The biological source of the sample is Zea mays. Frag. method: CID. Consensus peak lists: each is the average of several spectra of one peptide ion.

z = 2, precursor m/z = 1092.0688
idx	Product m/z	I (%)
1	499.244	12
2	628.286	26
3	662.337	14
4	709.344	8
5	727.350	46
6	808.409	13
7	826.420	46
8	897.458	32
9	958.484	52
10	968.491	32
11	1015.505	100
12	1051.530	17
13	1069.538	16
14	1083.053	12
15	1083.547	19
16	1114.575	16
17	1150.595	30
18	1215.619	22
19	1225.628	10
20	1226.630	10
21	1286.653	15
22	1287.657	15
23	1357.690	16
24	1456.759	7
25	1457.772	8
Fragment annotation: y(6) 662.34; y(9) +PAQ 958.48; y(10) +G 1015.51; y(11) +V 1114.58; y(12) +T 1215.62; y(13) +A 1286.65; y(14) +A 1357.69; y(15) +V 1456.76; b(6) 499.24; b(7) +E 628.29; b(8) +V 727.35; b(9) +V 826.42; b(10) +A 897.46; b(11) +A 968.49; b(12) +T 1069.54; b(14) +VG 1225.63; b(8)-H2O 709.34; b(9)-H2O 808.41; b(12)-H2O 1051.53; b(13)-H2O 1150.60; p-H2O^2 1083.05; p-NH3^2 1083.55; b(14) M+1 1226.63; y(13) M+1 1287.66; y(15) M+1 1457.77
Best hit: EAGVAAEVVAATVGPAQSADTLR (90%)
Bond coverage: 10 of 22